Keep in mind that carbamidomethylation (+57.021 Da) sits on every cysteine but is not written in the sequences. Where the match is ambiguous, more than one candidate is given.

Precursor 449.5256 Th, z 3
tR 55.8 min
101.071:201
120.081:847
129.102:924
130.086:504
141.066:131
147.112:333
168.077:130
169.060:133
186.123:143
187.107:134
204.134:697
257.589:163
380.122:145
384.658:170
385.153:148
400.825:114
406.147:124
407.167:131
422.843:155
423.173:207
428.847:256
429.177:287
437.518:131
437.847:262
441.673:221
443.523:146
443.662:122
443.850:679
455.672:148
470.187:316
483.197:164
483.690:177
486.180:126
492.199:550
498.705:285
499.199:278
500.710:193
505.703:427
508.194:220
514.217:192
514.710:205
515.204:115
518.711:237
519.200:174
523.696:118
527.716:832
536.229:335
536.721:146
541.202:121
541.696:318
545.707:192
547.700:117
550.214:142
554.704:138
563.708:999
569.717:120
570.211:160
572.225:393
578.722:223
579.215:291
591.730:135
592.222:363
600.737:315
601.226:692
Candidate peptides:
1) QGFGNVATNTDGK plus a calcium ion in place of two protons (+37.947 Da), site not determined	doubtful
Precursor neutral mass: 1345.555 Da
Identified fragments: a1 = 101.071, imm(F) = 120.081, y1-H2O = 129.102, y1-NH3 = 130.086, y1 = 147.112, b2-H2O = 168.077, b2-NH3 = 169.060, y2-H2O = 186.123, y2-NH3 = 187.107, y2 = 204.134, parent-H2O³⁺ = 443.523, parent-NH3³⁺ = 443.850, y9-H2O²⁺ = 470.187, y10-H2O²⁺ = 498.705, y10-NH3²⁺ = 499.199

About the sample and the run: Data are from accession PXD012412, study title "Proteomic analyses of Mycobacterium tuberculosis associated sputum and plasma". Organisms in this study: Mycobacterium tuberculosis and Homo sapiens. Experimental condition: material: blood plasma; extract: FASP tryptic digest. Proteolytic enzyme: trypsin. Tandem mass spectra were obtained on Q Exactive by means of HCD fragmentation.